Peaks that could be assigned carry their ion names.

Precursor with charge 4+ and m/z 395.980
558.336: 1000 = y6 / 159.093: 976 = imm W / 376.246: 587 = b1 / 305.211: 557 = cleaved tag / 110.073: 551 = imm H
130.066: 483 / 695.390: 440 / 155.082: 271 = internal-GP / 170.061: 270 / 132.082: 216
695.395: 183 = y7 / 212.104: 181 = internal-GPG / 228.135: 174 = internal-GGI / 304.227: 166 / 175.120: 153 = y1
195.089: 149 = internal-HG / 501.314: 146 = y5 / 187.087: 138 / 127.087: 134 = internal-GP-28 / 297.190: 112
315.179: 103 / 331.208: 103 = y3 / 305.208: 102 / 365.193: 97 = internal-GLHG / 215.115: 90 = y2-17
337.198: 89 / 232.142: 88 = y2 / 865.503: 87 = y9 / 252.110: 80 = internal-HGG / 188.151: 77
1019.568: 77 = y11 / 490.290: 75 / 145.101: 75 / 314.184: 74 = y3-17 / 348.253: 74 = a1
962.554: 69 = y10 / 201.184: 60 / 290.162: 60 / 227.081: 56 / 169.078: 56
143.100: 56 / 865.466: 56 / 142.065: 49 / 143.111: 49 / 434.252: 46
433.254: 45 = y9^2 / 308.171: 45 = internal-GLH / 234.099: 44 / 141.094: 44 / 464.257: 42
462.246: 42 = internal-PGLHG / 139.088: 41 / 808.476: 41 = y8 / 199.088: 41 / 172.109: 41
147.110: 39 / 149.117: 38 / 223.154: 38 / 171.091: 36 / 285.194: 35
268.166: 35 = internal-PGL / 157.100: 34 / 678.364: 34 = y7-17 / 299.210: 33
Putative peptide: [+304.2054]-AWGPGLHGGIVGR
Confidence: almost certain
Other contenders: -
Theoretical neutral mass: 1579.8890 Da
Matched intensity: 65%
Backbone bonds with an ion: 11 of 12
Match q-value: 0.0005
Taxon: Felis catus
Precursor neutral mass: 1579.891 Da

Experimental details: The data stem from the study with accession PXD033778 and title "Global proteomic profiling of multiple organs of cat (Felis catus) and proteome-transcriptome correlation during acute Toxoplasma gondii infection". Sample species: Felis catus. Cats were orally infected with Toxoplasma gondii PRU cysts or given PBS, and six organs were harvested on day 7 post-infection. iTRAQ 8-plex proteomics compared infected and control cats in each organ. Protease for the digest: trypsin. Data acquired on TripleTOF 5600.